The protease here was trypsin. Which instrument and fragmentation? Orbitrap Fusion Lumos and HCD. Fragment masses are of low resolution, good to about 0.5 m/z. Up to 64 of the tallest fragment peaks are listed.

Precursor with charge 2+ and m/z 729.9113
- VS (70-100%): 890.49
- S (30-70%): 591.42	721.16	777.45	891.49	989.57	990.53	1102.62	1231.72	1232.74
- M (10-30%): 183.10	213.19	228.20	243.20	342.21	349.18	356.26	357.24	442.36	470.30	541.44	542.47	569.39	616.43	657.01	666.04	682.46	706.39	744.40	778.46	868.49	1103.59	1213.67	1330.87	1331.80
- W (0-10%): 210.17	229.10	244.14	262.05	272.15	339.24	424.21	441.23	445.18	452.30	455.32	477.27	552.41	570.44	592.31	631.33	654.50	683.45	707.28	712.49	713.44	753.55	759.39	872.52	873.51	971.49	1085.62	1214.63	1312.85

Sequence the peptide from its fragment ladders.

Neutral mass 1457.808 Da (precursor m/z 729.9113, 2+).

From the C-terminus, the y series, with water plus one proton (19.018) as its origin:
y2 262.05: +243.03 = possibly D + K/Q, or E + N, or G + W, or R + S (order not shown)
y3 349.18: +87.13 = S
y4 477.27: +128.09 = K/Q
y5 591.42: +114.15 = N
y6 706.39: +114.97 = D
y7 777.45: +71.06 = A
y8 890.49: +113.04 = L/I
y9 989.57: +99.08 = V
y10 1102.62: +113.05 = L/I
y11 1231.72: +129.10 = E
y12 1330.87: +99.15 = V
Beyond the last y ion, up to the whole peptide (MH+): 127.95 = K/Q

For the b series, read from the N-terminus and start from a proton (1.007):
b2 228.20: +227.19 = possibly A + R, or K/Q + V, or L/I + N (order not shown)
b3 357.24: +129.04 = E
b4 470.30: +113.06 = L/I
b5 569.39: +99.09 = V
b6 682.46: +113.07 = L/I
b7 753.55: +71.09 = A
b8 868.49: +114.94 = D

Partial sequence: (K/Q)VELVLADN(K/Q)S[243.03]. Mass does not tell L from I, so L stands for either.

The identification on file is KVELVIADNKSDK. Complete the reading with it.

Gap 243.03 -> DK (243.122)
The peptide's calculated mass is 1457.809 Da.

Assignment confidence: 0.99
Peak annotations: 890.49 y8 | 777.45 y7 | 989.57 y9 | 1231.72 y11 | 891.49 y8 M+1 | 1102.62 y10 | 591.42 y5 | 1232.74 y11 M+1 | 721.16 precursor-H2O²⁺ | 990.53 y9 M+1 | 569.39 b5 | 1330.87 y12 | 1103.59 y10 M+1 | 349.18 y3 | 470.30 b4 | 541.44 a5 | 666.04 y12²⁺ | 442.36 a4 | 706.39 y6 | 657.01 b12²⁺ or y12-H2O²⁺ | 778.46 y7 M+1 | 357.24 b3 | 616.43 y11²⁺ | 228.20 b2 | 682.46 b6 | 868.49 b8 | 1331.80 y12 M+1 | 1213.67 y11-H2O | 654.50 a6 | 1085.62 y10-NH3 | 707.28 y6 M+1 | 872.52 y8-H2O | 339.24 b3-H2O | 477.27 y4 | 210.17 b2-H2O | 552.41 b5-NH3 | 971.49 y9-H2O | 759.39 y7-H2O | 570.44 b5 M+1 | 753.55 b7 | 683.45 b6 M+1 | 452.30 b4-H2O | 592.31 y5 M+1 | 262.05 y2